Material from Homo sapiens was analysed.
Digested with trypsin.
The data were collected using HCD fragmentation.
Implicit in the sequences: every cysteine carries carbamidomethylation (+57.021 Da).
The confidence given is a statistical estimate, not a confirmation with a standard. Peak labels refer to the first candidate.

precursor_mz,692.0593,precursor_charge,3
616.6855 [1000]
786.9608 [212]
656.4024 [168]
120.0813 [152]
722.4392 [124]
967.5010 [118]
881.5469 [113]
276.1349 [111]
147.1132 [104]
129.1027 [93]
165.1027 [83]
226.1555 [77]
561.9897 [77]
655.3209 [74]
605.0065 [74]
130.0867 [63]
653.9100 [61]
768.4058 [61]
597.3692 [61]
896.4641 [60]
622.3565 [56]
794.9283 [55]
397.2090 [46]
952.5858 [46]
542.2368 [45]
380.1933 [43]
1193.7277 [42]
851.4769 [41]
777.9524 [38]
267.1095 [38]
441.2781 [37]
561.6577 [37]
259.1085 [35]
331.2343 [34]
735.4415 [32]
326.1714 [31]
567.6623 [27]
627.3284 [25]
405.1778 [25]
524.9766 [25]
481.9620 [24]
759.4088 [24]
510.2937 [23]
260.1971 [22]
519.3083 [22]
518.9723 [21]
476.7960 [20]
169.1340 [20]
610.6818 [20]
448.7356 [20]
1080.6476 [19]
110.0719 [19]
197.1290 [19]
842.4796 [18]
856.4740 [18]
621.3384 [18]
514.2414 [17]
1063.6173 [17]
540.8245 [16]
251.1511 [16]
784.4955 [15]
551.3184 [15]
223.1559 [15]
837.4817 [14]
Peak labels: 147.1132 (y1); 260.1971 (y2); 331.2343 (y3); 656.4024 (y6); 784.4955 (y7); 881.5469 (y8); 441.2781 (y8++); 952.5858 (y9); 476.7960 (y9++); 1080.6476 (y10); 540.8245 (y10++); 1193.7277 (y11); 597.3692 (y11++); 653.9100 (y12++); 722.4392 (y13++); 786.9608 (y14++); 851.4769 (y15++); 226.1555 (b2); 129.1027 (y1-H2O); 130.0867 (y1-NH3); 1063.6173 (y10-NH3); 777.9524 (y14-H2O++); 842.4796 (y15-H2O++); 326.1714 (int(PVE)); 380.1933 (int(EHI)); 397.2090 (int(PVEA)); 510.2937 (int(PVEAI)); 551.3184 (int(PKPVE)); 622.3565 (int(PKPVEA)); 110.0719 (imm H); 120.0813 (imm F)
Possible identities:
- PKFQ(deam)EHIIQAPKPVEAIK [strong]
Modifications: deamidation on Q4
Theoretical neutral mass: 2073.1623 Da
Mass error: -3.0 ppm
Share of listed intensity explained: 45%
Species: Homo sapiens
Observed mass: 2073.156 Da
Residues the ladder does not order: P1-K2, P13-E15